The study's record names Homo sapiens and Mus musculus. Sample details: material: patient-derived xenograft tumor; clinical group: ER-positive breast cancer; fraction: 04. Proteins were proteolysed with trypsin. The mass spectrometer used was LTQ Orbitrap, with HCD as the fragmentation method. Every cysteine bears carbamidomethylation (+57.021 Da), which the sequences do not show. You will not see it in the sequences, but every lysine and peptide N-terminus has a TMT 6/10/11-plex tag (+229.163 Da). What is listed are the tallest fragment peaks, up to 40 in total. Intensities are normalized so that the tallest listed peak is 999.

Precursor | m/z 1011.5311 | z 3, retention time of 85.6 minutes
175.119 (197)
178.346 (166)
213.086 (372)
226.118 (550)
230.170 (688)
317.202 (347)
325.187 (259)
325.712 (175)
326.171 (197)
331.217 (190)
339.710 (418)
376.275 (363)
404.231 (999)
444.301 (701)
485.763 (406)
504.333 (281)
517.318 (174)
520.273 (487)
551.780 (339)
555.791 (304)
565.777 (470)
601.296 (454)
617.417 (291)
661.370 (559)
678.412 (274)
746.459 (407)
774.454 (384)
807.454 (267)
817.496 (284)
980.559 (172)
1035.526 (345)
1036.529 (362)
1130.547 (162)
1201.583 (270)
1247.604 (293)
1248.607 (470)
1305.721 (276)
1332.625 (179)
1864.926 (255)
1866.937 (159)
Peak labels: {"376.275": "y1 +K", "504.333": "y2 +Q", "617.417": "y3 +L", "746.459": "y4 +E", "817.496": "y5 +A", "980.559": "y6 +Y", "1305.721": "y9 +PDL", "331.217": "b1 +T", "444.301": "b2 +L", "678.412": "b4 +PH", "339.710": "b4²⁺", "807.454": "b5 +E", "404.231": "b5²⁺", "485.763": "b6²⁺ +Y", "1130.547": "b7 +C", "565.777": "b7²⁺", "1201.583": "b8 +A", "601.296": "b8²⁺", "1332.625": "b9 +M", "213.086": "int. PD", "226.118": "int. PQ", "325.187": "int. PQV", "326.171": "int. PDL", "230.170": "intact tag"}
First choice: TLPHEYCAMPQVAPDLYAELQK [0.90]
Elemental formula: C131[13C]8H216N30[15N]2O39S2; Theoretical neutral mass: 3031.5553 Da; Mass error: +5.3 ppm; Source protein: Damage-control phosphatase ARMT1 (ARMT1, Q9H993); Position in protein: 337-358; Protein's organism: Homo sapiens; Peptide ends: one end was not made by the enzyme; Order not shown by the fragments: P3-H4, P10-A13, P14-L16